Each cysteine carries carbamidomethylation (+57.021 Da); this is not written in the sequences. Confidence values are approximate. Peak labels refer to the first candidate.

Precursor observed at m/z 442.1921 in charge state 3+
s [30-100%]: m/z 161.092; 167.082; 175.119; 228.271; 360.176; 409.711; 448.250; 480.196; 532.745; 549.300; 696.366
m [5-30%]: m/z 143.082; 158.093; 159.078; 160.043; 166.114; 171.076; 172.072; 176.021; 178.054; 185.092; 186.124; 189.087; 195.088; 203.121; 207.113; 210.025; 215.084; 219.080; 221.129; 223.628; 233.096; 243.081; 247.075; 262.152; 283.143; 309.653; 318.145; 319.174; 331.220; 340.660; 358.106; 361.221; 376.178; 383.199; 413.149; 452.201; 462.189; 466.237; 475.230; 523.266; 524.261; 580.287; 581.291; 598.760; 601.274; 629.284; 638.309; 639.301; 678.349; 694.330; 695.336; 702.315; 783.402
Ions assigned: y1 +R 175.119, y2 +R 331.220, y2(2+) 166.114, y3(2+) +D 223.628, y5(2+) +GD 309.653, y6(2+) +T 360.176, y7(2+) +V 409.711, y8(2+) +M 475.230, y9(2+) +D 532.745, y1-NH3 158.093, y5-NH3 601.274, y6-NH3 702.315, b2-H2O 243.081, b3-H2O 358.106, a2 233.096
Best hit: EMDMVTGDDRR (prob. 99%)
Monoisotopic mass: 1323.5547 Da
Precursor error: -0.2 ppm
Backbone bonds with an ion: 8 of 10
Neutral mass: 1323.554 Da
Order not shown by the fragments: E1-M2, G7-D8
Probably mixed in: HGGGGGGFGGGGFGSR [z=3] - b2 195.088, y2 262.152, y3 319.174, b7 480.196, y5 523.266, y6 580.287, y8 694.330

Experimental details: This one is from Temnothorax nylanderi. The sample was digested using trypsin. Acquisition: HCD on Q Exactive HF.